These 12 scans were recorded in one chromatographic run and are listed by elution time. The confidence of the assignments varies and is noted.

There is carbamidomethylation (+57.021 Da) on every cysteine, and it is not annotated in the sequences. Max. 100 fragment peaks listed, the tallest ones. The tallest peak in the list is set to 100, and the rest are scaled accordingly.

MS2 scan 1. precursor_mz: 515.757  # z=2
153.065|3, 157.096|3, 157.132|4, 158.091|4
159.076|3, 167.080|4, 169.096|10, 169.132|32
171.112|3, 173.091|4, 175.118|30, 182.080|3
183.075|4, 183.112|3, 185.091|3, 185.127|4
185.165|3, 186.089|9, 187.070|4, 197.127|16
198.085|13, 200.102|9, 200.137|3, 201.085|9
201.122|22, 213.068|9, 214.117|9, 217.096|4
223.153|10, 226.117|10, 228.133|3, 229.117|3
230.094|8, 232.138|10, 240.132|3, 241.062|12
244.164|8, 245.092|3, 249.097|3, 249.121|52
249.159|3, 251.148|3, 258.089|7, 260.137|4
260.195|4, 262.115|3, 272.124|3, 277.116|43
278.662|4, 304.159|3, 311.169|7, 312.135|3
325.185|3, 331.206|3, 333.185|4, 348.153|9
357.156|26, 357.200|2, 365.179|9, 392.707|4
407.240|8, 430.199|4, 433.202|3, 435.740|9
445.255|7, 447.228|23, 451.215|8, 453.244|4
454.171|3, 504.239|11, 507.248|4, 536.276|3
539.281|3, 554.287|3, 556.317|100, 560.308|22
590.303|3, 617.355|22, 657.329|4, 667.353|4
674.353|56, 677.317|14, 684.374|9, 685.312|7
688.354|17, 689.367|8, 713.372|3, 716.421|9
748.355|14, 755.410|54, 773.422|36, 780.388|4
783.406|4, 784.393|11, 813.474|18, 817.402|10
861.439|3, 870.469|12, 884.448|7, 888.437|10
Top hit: CPVNINTGR
Certainty: secure
Molecular formula: C41H71N15O14S | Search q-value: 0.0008 | Stretches of unproven order: none
Peak assignments:
158.091 → y1-NH3
175.118 → y1
230.094 → a2
232.138 → y2
258.089 → b2
311.169 → int. PVN
333.185 → y3
357.156 → b3
430.199 → y4-NH3
435.740 → y8++
447.228 → y4
454.171 → b4-NH3
560.308 → y5
657.329 → y6-NH3
674.353 → y6
755.410 → y7-H2O
773.422 → y7
870.469 → y8

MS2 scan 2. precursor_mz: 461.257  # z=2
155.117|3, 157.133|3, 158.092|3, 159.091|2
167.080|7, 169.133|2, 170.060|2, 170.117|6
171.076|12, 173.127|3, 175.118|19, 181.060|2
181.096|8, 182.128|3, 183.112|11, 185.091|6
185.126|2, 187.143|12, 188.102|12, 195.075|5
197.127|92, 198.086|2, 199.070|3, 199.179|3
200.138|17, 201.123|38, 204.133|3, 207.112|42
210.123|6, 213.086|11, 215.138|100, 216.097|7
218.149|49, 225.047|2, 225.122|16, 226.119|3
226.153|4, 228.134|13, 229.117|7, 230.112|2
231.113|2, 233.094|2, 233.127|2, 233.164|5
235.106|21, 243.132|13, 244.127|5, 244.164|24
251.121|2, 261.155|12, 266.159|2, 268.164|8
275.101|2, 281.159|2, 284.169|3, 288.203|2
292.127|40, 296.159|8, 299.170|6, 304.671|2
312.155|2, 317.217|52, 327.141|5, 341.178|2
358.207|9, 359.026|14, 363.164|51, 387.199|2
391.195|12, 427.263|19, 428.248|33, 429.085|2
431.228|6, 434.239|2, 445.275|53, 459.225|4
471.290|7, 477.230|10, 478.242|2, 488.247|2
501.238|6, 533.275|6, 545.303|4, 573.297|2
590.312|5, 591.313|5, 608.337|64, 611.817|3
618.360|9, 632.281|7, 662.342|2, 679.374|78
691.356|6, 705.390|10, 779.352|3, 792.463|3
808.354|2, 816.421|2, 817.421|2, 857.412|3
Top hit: ELAYQVAK
Certainty: probable
Molecular formula: C42H68N10O13 | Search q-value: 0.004 | Stretches of unproven order: A7-K8
Peak assignments:
157.133 → int. LA-CO
185.126 → int. LA
200.138 → y2-H2O
201.123 → y2-NH3
207.112 → int. AY-CO
215.138 → a2
218.149 → y2
225.122 → b2-H2O
228.134 → int. QV
235.106 → int. AY
243.132 → b2
292.127 → int. YQ
296.159 → b3-H2O
299.170 → int. QVA
304.671 → y5++
317.217 → y3
363.164 → int. AYQ
391.195 → int. YQV
427.263 → y4-H2O
428.248 → y4-NH3
445.275 → y4
459.225 → b4-H2O
477.230 → b4
591.313 → y5-NH3
608.337 → y5
662.342 → y6-NH3
679.374 → y6
792.463 → y7

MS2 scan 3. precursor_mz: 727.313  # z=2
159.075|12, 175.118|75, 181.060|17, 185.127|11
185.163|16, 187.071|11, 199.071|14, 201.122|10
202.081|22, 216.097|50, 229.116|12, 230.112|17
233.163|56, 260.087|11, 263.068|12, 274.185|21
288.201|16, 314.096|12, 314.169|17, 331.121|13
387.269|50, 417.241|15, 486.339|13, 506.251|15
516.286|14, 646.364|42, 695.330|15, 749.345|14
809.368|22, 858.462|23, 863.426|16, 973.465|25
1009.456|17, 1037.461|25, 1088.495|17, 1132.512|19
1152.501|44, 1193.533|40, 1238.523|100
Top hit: SQGGDAENYDEIR
Certainty: secure
Molecular formula: C58H88N18O26 | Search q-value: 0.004 | Stretches of unproven order: S1-Q2, G3-D5, A6-E7, Y9-D10
Peak assignments:
175.118 → y1
199.071 → b2-NH3
216.097 → b2
288.201 → y2
417.241 → y3
695.330 → y5
809.368 → y6
1009.456 → y8
1238.523 → y11

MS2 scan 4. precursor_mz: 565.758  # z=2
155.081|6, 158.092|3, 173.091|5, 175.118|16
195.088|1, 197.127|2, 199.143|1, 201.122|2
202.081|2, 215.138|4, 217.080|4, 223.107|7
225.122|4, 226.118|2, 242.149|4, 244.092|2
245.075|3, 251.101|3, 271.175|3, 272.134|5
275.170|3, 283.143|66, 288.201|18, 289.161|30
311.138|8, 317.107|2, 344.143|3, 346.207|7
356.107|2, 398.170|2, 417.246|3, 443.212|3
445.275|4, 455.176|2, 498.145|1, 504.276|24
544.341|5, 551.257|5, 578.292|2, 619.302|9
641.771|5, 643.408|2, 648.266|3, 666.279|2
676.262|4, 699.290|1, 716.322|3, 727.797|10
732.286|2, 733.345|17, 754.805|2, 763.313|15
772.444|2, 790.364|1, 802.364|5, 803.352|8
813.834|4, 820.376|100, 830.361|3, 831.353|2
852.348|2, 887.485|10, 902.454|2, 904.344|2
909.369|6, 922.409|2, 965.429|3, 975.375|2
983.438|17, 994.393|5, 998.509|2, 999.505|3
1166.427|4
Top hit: FYDSNSELR
Certainty: uncertain
Alternatives: FYSDNSELR [uncertain]
These differ by one swap of neighbours.
Peak assignments for the first candidate:
158.092 → y1-NH3
175.118 → y1
202.081 → int. SN
217.080 → int. SE
271.175 → y2-NH3
283.143 → a2
288.201 → y2
311.138 → b2
317.107 → int. DSN
398.170 → a3
417.246 → y3
504.276 → y4
802.364 → y7-H2O
803.352 → y7-NH3
820.376 → y7
965.429 → y8-H2O
983.438 → y8

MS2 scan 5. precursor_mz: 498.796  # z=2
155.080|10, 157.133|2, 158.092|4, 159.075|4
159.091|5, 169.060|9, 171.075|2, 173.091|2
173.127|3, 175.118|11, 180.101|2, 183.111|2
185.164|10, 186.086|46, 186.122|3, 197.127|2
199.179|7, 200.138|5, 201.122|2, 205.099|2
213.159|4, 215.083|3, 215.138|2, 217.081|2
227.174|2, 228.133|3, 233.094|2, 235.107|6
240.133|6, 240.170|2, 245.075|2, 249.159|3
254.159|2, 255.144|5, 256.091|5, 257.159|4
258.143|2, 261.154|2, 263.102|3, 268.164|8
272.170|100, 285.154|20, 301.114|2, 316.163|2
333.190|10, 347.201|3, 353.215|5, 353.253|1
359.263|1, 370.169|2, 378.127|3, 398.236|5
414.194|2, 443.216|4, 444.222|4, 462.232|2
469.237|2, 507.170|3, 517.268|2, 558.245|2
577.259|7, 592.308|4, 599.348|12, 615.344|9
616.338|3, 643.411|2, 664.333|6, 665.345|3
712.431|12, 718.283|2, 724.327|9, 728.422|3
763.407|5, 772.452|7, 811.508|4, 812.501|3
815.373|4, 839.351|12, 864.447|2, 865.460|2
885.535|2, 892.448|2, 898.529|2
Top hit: ANVIVLDPR
Certainty: favoured
Peak assignments:
158.092 → a2
169.060 → b2-NH3
175.118 → y1
185.164 → int. VI-CO
186.086 → b2
213.159 → int. VI
254.159 → y2-H2O
255.144 → y2-NH3
257.159 → a3
272.170 → y2
285.154 → b3
370.169 → y3-NH3
398.236 → b4
599.348 → y5
712.431 → y6

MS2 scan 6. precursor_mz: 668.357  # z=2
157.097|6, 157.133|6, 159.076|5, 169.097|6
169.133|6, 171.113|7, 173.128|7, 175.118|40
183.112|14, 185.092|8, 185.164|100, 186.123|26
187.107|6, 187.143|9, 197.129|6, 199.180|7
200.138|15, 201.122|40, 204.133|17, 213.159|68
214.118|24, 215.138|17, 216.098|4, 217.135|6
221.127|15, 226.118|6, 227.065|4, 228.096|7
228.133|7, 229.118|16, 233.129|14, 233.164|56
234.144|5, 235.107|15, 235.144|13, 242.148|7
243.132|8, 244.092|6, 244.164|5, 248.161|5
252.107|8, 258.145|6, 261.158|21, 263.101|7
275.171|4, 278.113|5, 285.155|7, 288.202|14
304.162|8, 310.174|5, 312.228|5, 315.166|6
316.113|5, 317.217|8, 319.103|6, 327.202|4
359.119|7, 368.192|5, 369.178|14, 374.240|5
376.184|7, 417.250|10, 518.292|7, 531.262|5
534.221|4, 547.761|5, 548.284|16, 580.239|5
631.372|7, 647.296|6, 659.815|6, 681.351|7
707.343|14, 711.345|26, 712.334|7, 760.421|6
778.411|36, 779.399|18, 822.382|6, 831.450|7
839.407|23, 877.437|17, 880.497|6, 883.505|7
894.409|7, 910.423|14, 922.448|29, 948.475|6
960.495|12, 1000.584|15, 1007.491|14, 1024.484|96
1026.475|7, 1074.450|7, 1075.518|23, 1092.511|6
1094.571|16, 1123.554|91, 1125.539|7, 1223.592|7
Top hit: VIVGQQYMIER
Certainty: secure
Molecular formula: C59H98N16O17S | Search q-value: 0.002 | Stretches of unproven order: V1-I2, G4-Q5
Peak assignments:
175.118 → y1
185.164 → a2
213.159 → b2
285.155 → int. VGQ
304.162 → y2
312.228 → b3
417.250 → y3
531.262 → y4-NH3
548.284 → y4
711.345 → y5
822.382 → y6-NH3
839.407 → y6
1024.484 → y8
1123.554 → y9

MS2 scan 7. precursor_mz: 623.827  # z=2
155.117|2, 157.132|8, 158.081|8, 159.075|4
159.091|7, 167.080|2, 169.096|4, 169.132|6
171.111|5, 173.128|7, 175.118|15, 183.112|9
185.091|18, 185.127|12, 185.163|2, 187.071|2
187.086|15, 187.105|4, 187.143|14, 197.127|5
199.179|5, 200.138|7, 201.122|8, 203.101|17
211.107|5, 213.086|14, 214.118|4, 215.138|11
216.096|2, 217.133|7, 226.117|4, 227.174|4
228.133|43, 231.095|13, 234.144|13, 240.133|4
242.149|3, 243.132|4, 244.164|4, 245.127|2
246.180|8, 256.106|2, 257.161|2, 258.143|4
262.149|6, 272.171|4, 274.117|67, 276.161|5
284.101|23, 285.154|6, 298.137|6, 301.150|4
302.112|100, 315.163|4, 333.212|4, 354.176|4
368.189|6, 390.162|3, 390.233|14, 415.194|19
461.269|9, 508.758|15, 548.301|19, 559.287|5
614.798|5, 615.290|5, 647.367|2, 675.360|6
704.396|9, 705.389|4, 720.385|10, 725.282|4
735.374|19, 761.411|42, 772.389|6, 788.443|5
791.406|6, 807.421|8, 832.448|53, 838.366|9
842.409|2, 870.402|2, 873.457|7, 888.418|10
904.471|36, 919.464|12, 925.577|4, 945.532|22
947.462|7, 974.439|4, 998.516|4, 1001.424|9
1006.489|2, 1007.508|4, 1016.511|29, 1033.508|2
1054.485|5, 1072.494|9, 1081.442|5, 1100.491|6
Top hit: DWLAGGTAAGISK
Certainty: favoured
Peak assignments:
159.091 → imm. W
216.096 → int. GGT
234.144 → y2
240.133 → int. GIS-H2O
242.149 → int. LAG
258.143 → int. GIS
274.117 → a2
284.101 → b2-H2O
301.150 → int. GTAA
302.112 → b2
415.194 → b3
647.367 → y7
704.396 → y8
761.411 → y9
832.448 → y10
945.532 → y11

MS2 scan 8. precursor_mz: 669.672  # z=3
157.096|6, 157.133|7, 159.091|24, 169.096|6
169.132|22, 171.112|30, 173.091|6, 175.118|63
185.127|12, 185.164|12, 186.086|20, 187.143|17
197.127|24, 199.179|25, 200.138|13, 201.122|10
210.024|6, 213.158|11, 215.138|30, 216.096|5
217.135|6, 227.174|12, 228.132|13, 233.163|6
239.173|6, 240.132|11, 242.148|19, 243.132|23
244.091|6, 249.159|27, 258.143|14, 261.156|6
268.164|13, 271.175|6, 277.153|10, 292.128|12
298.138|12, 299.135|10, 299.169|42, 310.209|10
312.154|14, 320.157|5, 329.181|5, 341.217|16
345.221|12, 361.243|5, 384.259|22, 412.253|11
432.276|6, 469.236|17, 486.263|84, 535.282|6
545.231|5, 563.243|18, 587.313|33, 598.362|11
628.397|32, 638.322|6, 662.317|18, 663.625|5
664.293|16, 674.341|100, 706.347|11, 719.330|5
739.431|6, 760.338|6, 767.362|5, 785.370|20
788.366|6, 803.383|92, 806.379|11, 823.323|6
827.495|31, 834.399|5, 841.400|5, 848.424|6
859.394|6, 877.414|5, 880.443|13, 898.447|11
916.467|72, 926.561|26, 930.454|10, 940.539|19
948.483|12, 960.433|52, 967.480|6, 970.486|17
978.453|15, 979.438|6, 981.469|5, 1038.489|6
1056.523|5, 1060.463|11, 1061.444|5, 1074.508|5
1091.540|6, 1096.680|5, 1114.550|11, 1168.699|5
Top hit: VGYQDVGSATILESTPVDR
Certainty: secure
Molecular formula: C86H139N23O32 | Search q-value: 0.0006 | Stretches of unproven order: V1-G2, Q4-D5, S8-A9, P16-D18
Peak assignments:
157.096 → b2
169.132 → int. PV-CO
173.091 → int. AT
175.118 → y1
187.143 → int. TI-CO
197.127 → int. PV
199.179 → int. IL-CO
215.138 → int. TI
216.096 → int. GSA
227.174 → int. IL
243.132 → int. LE
244.091 → int. QD
292.128 → int. YQ
312.154 → int. PVD
320.157 → b3
469.236 → y4-NH3
486.263 → y4
545.231 → b5-H2O
563.243 → b5
587.313 → y5
662.317 → b6
674.341 → y6
719.330 → b7
785.370 → y7-H2O
788.366 → b8-H2O
803.383 → y7
859.394 → b9-H2O
877.414 → b9
898.447 → y8-H2O
916.467 → y8
960.433 → b10-H2O
978.453 → b10
1074.508 → b11-NH3
1091.540 → b11

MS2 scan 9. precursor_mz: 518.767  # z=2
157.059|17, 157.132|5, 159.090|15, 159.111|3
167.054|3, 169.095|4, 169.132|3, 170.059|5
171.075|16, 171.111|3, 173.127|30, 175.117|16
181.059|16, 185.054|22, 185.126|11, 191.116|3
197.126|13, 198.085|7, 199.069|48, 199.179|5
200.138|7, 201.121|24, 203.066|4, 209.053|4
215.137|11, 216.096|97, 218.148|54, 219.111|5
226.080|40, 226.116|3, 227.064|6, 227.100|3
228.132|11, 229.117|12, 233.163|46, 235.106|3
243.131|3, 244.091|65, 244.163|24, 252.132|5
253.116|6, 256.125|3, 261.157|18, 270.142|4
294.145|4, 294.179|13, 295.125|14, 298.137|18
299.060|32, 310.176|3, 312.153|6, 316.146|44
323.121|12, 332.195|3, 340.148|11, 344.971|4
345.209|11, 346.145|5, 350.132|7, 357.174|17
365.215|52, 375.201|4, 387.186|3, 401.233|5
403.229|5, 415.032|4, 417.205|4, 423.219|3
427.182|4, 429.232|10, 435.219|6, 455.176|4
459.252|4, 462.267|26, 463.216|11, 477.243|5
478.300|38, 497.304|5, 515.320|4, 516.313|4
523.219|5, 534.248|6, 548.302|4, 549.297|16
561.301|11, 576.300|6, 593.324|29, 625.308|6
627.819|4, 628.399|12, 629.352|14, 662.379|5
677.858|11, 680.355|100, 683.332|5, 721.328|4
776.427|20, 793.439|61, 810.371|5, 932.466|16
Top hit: DQLSDLAFK
Certainty: probable
Molecular formula: C46H73N11O16 | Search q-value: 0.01 | Stretches of unproven order: D1-Q2, F8-K9
Peak assignments:
216.096 → a2
226.080 → b2-H2O
227.064 → b2-NH3
244.091 → b2
294.179 → y2
298.137 → int. LSD-H2O
316.146 → int. LSD
332.195 → int. LAF
340.148 → b3-NH3
357.174 → b3
365.215 → y3
387.186 → int. SDLA
427.182 → b4-NH3
429.232 → int. LSDL
478.300 → y4
576.300 → y5-NH3
593.324 → y5
680.355 → y6
793.439 → y7

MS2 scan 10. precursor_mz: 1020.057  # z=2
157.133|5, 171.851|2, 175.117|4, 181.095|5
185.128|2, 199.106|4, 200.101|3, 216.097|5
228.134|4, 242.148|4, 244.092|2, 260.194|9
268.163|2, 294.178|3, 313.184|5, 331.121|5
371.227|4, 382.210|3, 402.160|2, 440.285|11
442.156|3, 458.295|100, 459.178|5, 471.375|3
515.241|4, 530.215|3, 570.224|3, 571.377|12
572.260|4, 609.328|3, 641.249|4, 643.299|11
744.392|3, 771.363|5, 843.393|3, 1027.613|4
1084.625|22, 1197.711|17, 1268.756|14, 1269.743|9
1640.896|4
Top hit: ALQSDGAQALGGGQTLIPTLK
Certainty: secure
Molecular formula: C88H151N25O30 | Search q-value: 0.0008 | Stretches of unproven order: A1-L2, S4-D5, G12-L16, P18-T19, L20-K21
Peak assignments:
157.133 → a2
181.095 → int. PT-H2O
185.128 → b2
199.106 → int. PT
200.101 → int. AQ
216.097 → int. QS
228.134 → int. LGG
242.148 → int. LQ
244.092 → int. DGA
260.194 → y2
313.184 → b3
331.121 → int. QSD
382.210 → b4-H2O
440.285 → y4-H2O
458.295 → y4
515.241 → b5
571.377 → y5
572.260 → b6
643.299 → b7
771.363 → b8
1027.613 → y10
1084.625 → y11
1197.711 → y12
1268.756 → y13

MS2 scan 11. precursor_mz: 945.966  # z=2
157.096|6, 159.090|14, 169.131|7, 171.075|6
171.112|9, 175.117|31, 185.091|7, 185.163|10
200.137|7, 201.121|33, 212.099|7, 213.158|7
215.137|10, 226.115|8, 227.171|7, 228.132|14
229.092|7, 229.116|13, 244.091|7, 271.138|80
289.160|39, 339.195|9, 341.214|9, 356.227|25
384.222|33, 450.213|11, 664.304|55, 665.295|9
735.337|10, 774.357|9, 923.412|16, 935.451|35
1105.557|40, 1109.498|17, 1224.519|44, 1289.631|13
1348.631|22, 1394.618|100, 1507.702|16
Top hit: GVNLLGIDSVMQPYDNR
Certainty: probable
Molecular formula: C81H131N23O27S | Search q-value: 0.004 | Stretches of unproven order: G1-V2, G6-I7, S9-Q12, P13-D15
Peak assignments:
157.096 → b2
171.112 → int. LG
175.117 → y1
200.137 → int. NL-CO
201.121 → int. ID-CO
226.115 → int. QP
228.132 → int. NL
229.116 → int. ID
271.138 → b3
289.160 → y2
341.214 → int. NLL
356.227 → a4
384.222 → b4
664.304 → y5
774.357 → y6-H2O
1109.498 → y9
1224.519 → y10
1394.618 → y12
1507.702 → y13

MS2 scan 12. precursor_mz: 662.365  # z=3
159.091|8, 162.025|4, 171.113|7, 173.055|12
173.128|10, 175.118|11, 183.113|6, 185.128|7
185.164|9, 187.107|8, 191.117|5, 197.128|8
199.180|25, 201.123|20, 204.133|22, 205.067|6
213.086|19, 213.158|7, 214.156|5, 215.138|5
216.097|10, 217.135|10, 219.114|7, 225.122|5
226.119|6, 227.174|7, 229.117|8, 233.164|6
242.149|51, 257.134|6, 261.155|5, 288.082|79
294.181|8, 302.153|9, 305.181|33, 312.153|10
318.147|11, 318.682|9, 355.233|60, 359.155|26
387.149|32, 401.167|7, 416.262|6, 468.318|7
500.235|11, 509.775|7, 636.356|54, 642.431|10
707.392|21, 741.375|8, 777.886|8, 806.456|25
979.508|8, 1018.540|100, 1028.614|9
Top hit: DGDVIIQLLPDVAPGHVAR
Certainty: secure
Molecular formula: C88H145N25O27 | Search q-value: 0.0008 | Stretches of unproven order: D1-G2, I6-Q7, P10-D11, P14-A18
Peak assignments:
171.113 → int. VA
173.055 → b2
175.118 → y1
185.164 → int. VI-CO
199.180 → int. II-CO
213.086 → int. PD
213.158 → int. VI
214.156 → int. IQ-CO
226.119 → int. APG
227.174 → int. II
242.149 → int. IQ
288.082 → b3
312.153 → int. PDV
318.682 → y6++
355.233 → int. IIQ
359.155 → a4
387.149 → b4
468.318 → int. IIQL
500.235 → b5
509.775 → y10++
636.356 → y6
707.392 → y7
741.375 → b7
806.456 → y8
1018.540 → y10

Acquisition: The protease used was trypsin. Run on Q Exactive.